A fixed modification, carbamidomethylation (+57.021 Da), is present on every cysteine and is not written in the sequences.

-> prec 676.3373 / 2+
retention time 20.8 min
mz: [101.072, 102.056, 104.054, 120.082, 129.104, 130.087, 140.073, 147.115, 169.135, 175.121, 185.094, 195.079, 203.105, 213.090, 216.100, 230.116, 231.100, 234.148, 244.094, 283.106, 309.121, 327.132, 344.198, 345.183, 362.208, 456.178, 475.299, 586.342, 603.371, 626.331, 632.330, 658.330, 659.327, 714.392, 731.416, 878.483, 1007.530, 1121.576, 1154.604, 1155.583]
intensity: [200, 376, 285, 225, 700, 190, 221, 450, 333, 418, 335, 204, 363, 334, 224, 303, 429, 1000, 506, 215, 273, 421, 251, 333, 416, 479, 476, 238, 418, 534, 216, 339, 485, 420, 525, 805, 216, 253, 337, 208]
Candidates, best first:
1. ETNEFQQLQSK (0.99)
Modified residues: none; Chemical formula: C57H90N16O22; Neutral mass: 1350.660 Da; Stretches of unproven order: E1-T2
Assignments:
Q immonium 101.07
a1 102.06
F immonium 120.08
y1-H2O 129.10
y1-NH3 130.09
y1 147.12
a2 203.11
b2-H2O 213.09
internal TN 216.10
b2 231.10
y2 234.15
internal NE 244.09
b3-H2O 327.13
y3-H2O 344.20
y3-NH3 345.18
y3 362.21
b4-H2O 456.18
y4 475.30
y6-NH3 714.39
y6 731.42
y7 878.48
y8 1007.53
y9 1121.58

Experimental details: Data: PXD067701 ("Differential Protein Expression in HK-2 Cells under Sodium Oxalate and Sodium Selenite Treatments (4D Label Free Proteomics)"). The sample analysed here came from Homo sapiens. The sample: strain: HK-2; material: cells. The protein sample was treated with trypsin for digestion. How were the spectra acquired? On Q Exactive, using HCD.